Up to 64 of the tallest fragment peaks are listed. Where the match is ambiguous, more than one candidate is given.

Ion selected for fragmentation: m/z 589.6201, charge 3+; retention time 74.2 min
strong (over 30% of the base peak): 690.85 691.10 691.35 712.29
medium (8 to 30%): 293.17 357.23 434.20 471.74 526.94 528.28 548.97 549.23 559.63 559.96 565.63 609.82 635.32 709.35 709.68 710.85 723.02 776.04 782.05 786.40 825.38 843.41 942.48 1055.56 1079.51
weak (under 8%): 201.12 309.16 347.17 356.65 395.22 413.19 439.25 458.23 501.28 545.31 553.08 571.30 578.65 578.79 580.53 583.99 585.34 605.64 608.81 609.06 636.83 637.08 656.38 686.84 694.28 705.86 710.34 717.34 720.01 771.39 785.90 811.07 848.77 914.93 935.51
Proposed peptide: FLQQYYVIYDSGDR
Chance of being right: 90%
Mods: none
Chemical formula: C82H115N19O25
Theoretical neutral mass: 1765.8312 Da
Precursor mass error: +4.1 ppm
Share of listed intensity explained: 18%
Cleavages seen: 6 of 13
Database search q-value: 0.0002
From protein: Nuclear RNA export factor 1 (Nxf1, Q99JX7)
Organism: Mus musculus
Annotated peaks: y6 (712.29), y5 (549.23), b7 (942.48), b8 (1055.56), b6 (843.41), y4 (434.20), y7 (825.38), y3 (347.17), y6²⁺ (356.65), y7²⁺ (413.19), y6-H2O (694.28)

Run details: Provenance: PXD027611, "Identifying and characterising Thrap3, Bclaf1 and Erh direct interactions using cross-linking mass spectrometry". Sample from Mus musculus. Endogenous BAF complex was immunoprecipitated with an anti-Arid1a antibody from mouse embryonic stem cell nuclear extracts and cross-linked on beads with the MS-cleavable cross-linker DSSO to map protein interaction surfaces. Several independent cross-linking experiments were analysed, revealing cross-links among co-purifying Thrap3, Bclaf1 and Erh. Conditions of this sample: strain: mouse embryonic stem cells; material: nuclear extract; treatment: DSSO cross-linking; extract: anti-ARID1A immunoprecipitation, high-pH reversed-phase fractionated. Peptides were produced with trypsin as the protease. Instrument and fragmentation method: Orbitrap Fusion Lumos, CID.